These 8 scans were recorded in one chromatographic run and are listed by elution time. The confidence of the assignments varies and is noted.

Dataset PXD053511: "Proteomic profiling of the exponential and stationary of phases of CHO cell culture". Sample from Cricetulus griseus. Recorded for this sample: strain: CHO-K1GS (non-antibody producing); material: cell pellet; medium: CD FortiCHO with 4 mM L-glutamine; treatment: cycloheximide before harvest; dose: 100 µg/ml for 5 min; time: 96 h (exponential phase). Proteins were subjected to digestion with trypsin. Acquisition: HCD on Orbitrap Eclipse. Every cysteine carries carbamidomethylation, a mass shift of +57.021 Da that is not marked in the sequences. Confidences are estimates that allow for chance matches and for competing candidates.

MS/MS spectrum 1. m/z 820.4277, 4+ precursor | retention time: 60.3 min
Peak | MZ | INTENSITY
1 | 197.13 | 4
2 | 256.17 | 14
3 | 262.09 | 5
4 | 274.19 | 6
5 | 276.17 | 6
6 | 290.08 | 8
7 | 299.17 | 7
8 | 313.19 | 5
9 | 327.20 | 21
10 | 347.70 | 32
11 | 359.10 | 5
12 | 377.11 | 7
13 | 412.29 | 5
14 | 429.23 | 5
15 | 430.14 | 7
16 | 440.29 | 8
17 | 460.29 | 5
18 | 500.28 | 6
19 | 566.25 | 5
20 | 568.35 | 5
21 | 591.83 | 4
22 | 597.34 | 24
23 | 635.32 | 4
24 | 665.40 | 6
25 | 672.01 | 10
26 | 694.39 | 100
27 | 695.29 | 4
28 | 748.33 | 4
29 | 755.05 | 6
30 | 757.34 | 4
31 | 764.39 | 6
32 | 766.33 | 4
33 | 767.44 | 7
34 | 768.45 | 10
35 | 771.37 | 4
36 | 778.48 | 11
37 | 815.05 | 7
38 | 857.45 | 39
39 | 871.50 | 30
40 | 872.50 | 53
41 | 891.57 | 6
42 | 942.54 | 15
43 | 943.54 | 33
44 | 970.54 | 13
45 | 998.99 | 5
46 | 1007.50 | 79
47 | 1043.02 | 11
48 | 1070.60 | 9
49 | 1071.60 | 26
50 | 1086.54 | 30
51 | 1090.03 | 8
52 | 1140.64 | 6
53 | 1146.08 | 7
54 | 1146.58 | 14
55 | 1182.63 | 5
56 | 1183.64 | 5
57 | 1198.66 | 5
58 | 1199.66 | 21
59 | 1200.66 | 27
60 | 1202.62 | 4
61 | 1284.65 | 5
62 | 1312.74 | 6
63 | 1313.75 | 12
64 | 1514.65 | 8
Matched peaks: 274.19: y2 | 500.28: y4 | 597.34: y5 | 299.17: y5^2 | 694.39: y6 | 347.70: y6^2 | 857.45: y7 | 429.23: y7^2 | 970.54: y8 | 1140.64: y10 | 566.25: b5-NH3 | 695.29: b6-NH3 | 1514.65: b14-NH3 | 757.34: b14-H2O^2 | 1090.03: b21-NH3^2 | 1146.08: b22-H2O^2 | 1146.58: b22-NH3^2 | 1202.62: b23-H2O^2 | 1284.65: b24-NH3^2 | 313.19: int PSK
Assignment: QPVEEEASSKEESTPSKPVVGIIYPPPEVR [90%]
Another precursor seems to contribute: AALALQQAPSQVAITR, charge 2, m/z 819.47; its peaks: 256.17: b3 | 276.17: y2 | 327.20: b4 | 440.29: b5 | 460.29: y4 | 568.35: b6 | 767.44: b8 | 871.50: y8 | 942.54: y9 | 1070.60: y10 | 1198.66: y11

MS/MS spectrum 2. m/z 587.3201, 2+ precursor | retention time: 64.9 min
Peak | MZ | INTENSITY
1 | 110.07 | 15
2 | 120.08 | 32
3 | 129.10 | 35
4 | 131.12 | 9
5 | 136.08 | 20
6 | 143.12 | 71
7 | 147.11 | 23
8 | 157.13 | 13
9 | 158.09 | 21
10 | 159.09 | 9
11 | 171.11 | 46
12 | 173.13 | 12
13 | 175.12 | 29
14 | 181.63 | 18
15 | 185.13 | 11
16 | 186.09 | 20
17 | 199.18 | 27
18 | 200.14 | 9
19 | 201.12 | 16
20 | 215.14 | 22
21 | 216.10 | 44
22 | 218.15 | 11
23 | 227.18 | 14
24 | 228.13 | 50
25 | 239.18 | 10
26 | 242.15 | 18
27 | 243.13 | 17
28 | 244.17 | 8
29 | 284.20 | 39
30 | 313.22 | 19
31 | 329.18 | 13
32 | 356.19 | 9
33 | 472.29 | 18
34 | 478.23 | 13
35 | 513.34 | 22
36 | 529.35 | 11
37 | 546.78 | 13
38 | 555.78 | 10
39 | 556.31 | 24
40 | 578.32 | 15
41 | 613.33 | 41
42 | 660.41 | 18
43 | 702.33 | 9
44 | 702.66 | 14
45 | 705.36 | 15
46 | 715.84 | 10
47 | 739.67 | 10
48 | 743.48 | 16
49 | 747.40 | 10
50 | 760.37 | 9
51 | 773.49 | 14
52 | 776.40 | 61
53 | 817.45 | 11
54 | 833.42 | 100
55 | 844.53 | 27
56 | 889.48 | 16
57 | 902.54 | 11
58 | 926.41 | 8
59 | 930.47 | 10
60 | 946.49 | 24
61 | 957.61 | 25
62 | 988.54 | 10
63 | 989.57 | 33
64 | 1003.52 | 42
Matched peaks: 147.11: y1 | 218.15: y2 | 478.23: y4 | 705.36: y6 | 776.40: y7 | 833.42: y8 | 1003.52: y10 | 171.11: b2 | 228.13: b3 | 129.10: y1-H2O | 201.12: y2-NH3 | 329.18: y3-H2O | 143.12: a2 | 200.14: a3 | 578.32: p-H2O^2 | 242.15: int LGA | 284.20: int LGL | 356.19: int LGAN
Assignment: GLGLGANLMEAK [99%]

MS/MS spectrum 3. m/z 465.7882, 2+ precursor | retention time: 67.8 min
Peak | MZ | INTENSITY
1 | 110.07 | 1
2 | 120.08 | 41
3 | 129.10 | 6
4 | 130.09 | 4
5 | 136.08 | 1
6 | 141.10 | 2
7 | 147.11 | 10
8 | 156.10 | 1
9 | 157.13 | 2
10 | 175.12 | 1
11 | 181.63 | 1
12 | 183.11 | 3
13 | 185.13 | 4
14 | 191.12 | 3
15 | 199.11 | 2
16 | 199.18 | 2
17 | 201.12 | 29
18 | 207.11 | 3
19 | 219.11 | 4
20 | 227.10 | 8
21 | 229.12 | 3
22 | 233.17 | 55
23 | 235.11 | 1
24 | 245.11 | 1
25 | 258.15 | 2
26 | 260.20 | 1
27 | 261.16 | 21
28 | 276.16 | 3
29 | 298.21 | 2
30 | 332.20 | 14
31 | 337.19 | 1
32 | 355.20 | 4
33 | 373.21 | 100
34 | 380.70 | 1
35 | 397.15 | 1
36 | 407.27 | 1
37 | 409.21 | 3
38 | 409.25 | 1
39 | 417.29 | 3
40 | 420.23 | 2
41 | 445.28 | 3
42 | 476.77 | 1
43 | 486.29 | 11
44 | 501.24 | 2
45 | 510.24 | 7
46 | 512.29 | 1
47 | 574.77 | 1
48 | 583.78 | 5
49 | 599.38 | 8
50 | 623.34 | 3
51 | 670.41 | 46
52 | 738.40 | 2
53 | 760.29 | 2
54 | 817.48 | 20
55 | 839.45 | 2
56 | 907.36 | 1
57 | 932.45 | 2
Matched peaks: 147.11: y1 | 276.16: y2 | 373.21: y3 | 486.29: y4 | 599.38: y5 | 670.41: y6 | 817.48: y7 | 409.25: y7^2 | 261.16: b2 | 332.20: b3 | 445.28: b4 | 129.10: y1-H2O | 130.09: y1-NH3 | 258.15: y2-H2O | 355.20: y3-H2O | 233.17: a2 | 417.29: a4 | 157.13: int AL-CO | 185.13: int AL | 191.12: int FA-CO | 199.11: int PE-CO | 219.11: int FA | 227.10: int PE | 298.21: int ALI | 120.08: imm F
Assignment: IFALIPEK [99%]

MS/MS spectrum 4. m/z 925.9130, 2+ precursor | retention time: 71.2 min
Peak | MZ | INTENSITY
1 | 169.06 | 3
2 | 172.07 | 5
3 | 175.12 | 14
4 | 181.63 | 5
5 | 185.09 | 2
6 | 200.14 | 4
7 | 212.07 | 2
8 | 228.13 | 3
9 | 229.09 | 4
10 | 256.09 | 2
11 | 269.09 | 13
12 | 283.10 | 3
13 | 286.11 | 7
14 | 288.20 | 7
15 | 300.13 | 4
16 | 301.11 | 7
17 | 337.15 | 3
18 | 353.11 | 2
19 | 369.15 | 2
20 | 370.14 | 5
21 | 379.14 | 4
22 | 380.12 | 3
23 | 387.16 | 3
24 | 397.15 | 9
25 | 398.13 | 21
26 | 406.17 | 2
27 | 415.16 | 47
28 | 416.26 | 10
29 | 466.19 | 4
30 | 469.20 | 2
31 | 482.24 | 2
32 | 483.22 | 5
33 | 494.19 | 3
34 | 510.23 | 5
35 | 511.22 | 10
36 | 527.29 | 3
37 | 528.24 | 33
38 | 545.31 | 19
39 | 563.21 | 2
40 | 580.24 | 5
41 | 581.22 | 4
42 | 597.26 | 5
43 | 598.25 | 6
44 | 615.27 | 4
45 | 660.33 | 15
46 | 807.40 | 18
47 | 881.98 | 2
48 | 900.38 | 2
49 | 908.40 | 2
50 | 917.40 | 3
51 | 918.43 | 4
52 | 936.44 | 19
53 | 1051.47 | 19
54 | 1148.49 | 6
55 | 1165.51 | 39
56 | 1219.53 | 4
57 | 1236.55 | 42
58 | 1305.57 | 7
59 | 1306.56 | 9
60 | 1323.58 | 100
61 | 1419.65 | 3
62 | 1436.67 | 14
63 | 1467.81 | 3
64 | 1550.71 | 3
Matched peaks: 175.12: y1 | 288.20: y2 | 416.26: y3 | 545.31: y4 | 660.33: y5 | 807.40: y6 | 936.44: y7 | 1051.47: y8 | 1165.51: y9 | 1236.55: y10 | 1323.58: y11 | 1436.67: y12 | 1550.71: y13 | 301.11: b3 | 415.16: b4 | 528.24: b5 | 615.27: b6 | 527.29: y4-H2O | 918.43: y7-H2O | 1148.49: y9-NH3 | 1219.53: y10-NH3 | 1305.57: y11-H2O | 1306.56: y11-NH3 | 1419.65: y12-NH3 | 169.06: b2-H2O | 283.10: b3-H2O | 397.15: b4-H2O | 398.13: b4-NH3 | 510.23: b5-H2O | 511.22: b5-NH3 | 597.26: b6-H2O | 598.25: b6-NH3 | 387.16: a4 | 917.40: p-NH3^2 | 172.07: int GN | 200.14: int NL-CO | 228.13: int NL | 229.09: int NN | 286.11: int GNN
Assignment: (+42.01)-SGNNLSANDEFDEQLR [99%]

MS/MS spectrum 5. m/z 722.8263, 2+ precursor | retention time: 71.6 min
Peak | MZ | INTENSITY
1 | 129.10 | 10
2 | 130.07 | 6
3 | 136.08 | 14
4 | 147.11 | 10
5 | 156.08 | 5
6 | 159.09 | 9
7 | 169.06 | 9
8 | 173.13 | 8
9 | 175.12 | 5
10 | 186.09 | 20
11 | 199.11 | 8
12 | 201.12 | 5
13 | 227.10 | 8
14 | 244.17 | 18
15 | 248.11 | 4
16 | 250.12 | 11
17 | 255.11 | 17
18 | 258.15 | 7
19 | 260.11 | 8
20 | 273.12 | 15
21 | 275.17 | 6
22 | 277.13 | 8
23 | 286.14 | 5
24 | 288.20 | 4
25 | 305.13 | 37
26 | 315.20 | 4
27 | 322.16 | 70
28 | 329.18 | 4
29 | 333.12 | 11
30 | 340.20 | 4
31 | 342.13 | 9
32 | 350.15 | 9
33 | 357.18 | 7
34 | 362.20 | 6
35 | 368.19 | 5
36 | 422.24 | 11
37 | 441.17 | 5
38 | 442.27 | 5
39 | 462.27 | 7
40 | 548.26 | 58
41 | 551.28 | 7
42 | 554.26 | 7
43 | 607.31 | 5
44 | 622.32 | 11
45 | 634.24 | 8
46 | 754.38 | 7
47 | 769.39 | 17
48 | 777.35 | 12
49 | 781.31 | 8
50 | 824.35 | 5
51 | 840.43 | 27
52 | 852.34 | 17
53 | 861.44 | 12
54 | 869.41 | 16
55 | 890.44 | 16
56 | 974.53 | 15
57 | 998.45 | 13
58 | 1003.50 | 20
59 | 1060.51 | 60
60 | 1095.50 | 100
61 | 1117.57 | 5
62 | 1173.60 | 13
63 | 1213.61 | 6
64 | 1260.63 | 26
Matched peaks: 147.11: y1 | 244.17: y2 | 315.20: y3 | 462.27: y4 | 754.38: y6 | 869.41: y7 | 998.45: y8 | 1095.50: y9 | 548.26: y9^2 | 350.15: b2 | 129.10: y1-H2O | 322.16: a2 | 342.13: int PED | 634.24: int PEDYE | 781.31: int PEDYEF | 136.08: imm Y | 159.09: imm W
Assignment: WYPEDYEFAPK [99%]
Another precursor seems to contribute: GQSLGYAFAEFQK, charge 2, m/z 723.36; its peaks: 186.09: b2 | 273.12: b3 | 275.17: y2 | 422.24: y3 | 551.28: y4 | 622.32: y5 | 769.39: y6 | 840.43: y7 | 1003.50: y8 | 1060.51: y9 | 1173.60: y10 | 1260.63: y11

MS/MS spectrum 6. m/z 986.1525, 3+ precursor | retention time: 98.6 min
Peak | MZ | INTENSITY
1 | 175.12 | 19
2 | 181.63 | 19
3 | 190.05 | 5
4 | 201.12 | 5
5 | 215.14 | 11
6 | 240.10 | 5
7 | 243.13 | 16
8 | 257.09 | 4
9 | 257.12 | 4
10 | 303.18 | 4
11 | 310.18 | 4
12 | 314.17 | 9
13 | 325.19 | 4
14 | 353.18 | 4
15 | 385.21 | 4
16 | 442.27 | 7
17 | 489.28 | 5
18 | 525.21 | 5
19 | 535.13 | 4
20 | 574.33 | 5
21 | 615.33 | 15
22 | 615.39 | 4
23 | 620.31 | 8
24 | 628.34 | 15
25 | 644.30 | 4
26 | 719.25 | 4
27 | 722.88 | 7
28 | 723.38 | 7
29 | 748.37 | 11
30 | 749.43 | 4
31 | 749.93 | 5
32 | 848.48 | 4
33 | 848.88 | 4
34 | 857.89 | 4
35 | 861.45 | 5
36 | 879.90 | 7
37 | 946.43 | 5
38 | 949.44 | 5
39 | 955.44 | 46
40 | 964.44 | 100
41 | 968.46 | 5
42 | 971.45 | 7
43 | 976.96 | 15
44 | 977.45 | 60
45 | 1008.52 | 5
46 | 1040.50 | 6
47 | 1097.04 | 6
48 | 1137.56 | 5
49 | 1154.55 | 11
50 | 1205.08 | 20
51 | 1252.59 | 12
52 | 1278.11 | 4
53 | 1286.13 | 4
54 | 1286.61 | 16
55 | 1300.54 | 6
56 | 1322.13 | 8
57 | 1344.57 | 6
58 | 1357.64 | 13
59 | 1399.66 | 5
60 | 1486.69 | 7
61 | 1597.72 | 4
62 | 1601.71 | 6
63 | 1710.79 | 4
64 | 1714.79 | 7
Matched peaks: 310.18: y2 | 1252.59: y10 | 1597.72: y13 | 1710.79: y14 | 1040.50: y17^2 | 1097.04: y18^2 | 1154.55: y19^2 | 1205.08: y20^2 | 1286.61: y21^2 | 1322.13: y22^2 | 1357.64: y23^2 | 243.13: b2 | 314.17: b3 | 385.21: b4 | 1278.11: y21-NH3^2 | 215.14: a2
Assignment: LEAAYTDLQQILESEKDLEQAEEYK [90%]

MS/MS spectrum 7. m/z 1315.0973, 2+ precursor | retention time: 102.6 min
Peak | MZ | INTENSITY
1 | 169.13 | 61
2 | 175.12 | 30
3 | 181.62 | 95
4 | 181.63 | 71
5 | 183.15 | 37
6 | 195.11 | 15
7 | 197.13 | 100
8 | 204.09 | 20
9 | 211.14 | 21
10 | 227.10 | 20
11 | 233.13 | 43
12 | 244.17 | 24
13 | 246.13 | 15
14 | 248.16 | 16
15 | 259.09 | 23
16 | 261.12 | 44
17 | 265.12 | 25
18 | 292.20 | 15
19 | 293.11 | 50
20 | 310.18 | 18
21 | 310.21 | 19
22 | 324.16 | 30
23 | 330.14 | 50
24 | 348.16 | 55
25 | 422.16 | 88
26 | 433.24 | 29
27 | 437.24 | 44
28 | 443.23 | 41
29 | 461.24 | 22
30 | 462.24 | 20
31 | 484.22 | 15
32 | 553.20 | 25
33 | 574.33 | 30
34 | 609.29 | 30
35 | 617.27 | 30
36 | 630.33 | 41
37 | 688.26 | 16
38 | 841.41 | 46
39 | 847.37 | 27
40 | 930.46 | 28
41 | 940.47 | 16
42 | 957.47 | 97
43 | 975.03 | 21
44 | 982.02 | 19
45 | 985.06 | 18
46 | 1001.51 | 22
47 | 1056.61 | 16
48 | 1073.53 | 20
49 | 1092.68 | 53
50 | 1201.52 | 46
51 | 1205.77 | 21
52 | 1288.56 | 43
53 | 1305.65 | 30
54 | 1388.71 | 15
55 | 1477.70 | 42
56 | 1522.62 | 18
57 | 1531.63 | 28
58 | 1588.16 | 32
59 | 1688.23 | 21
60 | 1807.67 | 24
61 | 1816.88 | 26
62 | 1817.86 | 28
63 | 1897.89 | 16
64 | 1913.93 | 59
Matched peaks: 248.16: y2 | 841.41: y7 | 940.47: y8 | 1305.65: y11 | 1477.70: y13 | 1816.88: y16 | 1913.93: y17 | 957.47: y17^2 | 293.11: b2 | 422.16: b3 | 553.20: b4 | 609.29: y5-NH3 | 265.12: a2 | 324.16: int PPE | 437.24: int PPEI | 462.24: int FVTN
Assignment: YEEMYPPEIGDFAFVTNNTYTK [90%]
Another precursor seems to contribute: VPLPYSILSDSSEVCLFTKDDCESPEQTECFYK, charge 3, m/z 1315.26; its peaks: 197.13: b2 | 310.18: y2 | 310.21: b3 | 617.27: y4 | 847.37: y6 | 1201.52: y9 | 1288.56: y10 | 1807.67: y14

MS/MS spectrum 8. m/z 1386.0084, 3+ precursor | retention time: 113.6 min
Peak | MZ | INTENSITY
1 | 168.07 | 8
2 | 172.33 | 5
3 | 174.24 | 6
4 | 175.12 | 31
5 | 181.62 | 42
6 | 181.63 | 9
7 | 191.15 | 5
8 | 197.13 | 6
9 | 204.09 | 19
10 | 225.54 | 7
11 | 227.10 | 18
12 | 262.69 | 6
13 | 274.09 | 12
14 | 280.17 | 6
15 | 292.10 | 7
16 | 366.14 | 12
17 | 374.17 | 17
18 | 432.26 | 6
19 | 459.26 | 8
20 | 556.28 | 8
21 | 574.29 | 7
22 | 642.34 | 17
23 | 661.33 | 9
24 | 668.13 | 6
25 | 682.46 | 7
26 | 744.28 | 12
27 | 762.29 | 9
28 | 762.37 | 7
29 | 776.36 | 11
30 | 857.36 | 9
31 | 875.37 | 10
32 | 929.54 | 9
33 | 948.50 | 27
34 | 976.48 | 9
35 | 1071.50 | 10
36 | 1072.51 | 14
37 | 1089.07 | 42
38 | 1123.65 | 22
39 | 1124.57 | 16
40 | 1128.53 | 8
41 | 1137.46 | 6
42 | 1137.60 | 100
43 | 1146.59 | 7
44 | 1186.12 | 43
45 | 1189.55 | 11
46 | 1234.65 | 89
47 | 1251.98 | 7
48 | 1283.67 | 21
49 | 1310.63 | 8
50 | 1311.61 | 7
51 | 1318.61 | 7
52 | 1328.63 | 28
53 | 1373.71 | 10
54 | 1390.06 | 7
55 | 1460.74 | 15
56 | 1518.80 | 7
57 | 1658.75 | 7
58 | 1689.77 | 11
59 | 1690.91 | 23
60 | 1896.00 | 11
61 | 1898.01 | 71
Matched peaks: 432.26: y3 | 661.33: y5 | 776.36: y6 | 1189.55: y10 | 1071.50: y19^2 | 1128.53: b10 | 1328.63: b12 | 1234.65: b23^2 | 1310.63: b12-H2O | 1311.61: b12-NH3
Assignment: DLDQDGDKQLSLPEFISLPVGTVENQQGQDIDDNWVK [60%]